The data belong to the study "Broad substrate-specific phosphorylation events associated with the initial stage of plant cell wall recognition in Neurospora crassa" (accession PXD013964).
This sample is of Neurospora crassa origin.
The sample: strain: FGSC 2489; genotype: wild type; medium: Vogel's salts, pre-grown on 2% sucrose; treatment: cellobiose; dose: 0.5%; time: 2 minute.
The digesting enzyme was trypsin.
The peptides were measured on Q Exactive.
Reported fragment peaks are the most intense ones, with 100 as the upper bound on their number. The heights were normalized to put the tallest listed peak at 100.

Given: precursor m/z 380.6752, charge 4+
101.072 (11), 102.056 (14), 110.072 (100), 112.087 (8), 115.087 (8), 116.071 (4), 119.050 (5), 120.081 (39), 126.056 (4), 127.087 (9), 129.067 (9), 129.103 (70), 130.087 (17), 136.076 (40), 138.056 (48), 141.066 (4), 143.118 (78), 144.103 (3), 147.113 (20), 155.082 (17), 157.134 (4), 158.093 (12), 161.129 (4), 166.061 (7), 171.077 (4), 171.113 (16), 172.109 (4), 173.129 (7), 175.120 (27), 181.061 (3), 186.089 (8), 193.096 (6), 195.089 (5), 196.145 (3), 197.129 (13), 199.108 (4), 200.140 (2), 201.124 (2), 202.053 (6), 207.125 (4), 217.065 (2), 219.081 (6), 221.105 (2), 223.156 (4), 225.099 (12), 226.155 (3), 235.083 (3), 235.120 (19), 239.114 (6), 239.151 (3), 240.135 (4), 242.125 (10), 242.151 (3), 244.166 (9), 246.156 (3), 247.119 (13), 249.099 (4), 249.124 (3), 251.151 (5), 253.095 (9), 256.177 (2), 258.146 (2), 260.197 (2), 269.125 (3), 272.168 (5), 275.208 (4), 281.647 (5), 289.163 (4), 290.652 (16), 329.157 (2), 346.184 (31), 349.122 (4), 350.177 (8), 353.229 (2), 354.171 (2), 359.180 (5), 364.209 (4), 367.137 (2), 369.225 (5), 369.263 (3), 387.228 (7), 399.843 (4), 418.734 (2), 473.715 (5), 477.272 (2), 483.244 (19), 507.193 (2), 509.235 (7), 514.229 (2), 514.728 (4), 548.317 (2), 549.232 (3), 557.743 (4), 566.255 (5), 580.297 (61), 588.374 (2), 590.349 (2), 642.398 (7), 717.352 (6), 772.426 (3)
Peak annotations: H immonium (110.07) | R-NH3 immonium (112.09) | a2 (143.12) | y1-NH3 (158.09) | b2 (171.11) | y1 (175.12) | y5^2+ (242.13) | b3 (242.15) | y3 (289.16) | y6^2+ (290.65) | y4-NH3 (329.16) | y4 (346.18) | y7^2+ (359.18) | int NDH (367.14) | y9^2+ (473.72) | y5 (483.24) | y10^2+ (509.24) | y11-NH3^2+ (557.74) | y11^2+ (566.26) | y6 (580.30) | y7 (717.35)
First choice: GLAM[Oxidation]NANDHPHGGGR - 0.99
Mods: oxidation on M4
Chemical formula: C60H94N24O21S
Monoisotopic mass: 1518.6746 Da
Backbone bonds with an ion: 11 of 14
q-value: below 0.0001
Organism: Neurospora crassa
Measured neutral mass: 1518.672 Da